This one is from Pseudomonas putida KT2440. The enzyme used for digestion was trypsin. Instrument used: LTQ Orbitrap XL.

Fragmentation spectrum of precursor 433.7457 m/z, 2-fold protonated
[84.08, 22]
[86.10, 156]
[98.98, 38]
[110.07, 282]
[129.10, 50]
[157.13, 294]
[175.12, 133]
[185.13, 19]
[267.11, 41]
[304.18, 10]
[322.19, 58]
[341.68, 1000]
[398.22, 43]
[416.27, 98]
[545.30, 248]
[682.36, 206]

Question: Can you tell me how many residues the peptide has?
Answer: 7 amino acid residues.

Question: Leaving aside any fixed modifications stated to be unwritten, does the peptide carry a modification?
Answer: None.

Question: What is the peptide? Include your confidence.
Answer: AIHELQR - firm

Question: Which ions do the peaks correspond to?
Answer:
immonium L/I 86.10
immonium H 110.07
a2 157.13
y1 175.12
b2 185.13
internal-HE 267.11
b3-H2O 304.18
b3 322.19
y5(2+) 341.68
y6(2+) 398.22
y4 545.30
y5 682.36

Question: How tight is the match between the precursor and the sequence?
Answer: Calculated m/z 433.7458 implies an error of -0.2 ppm.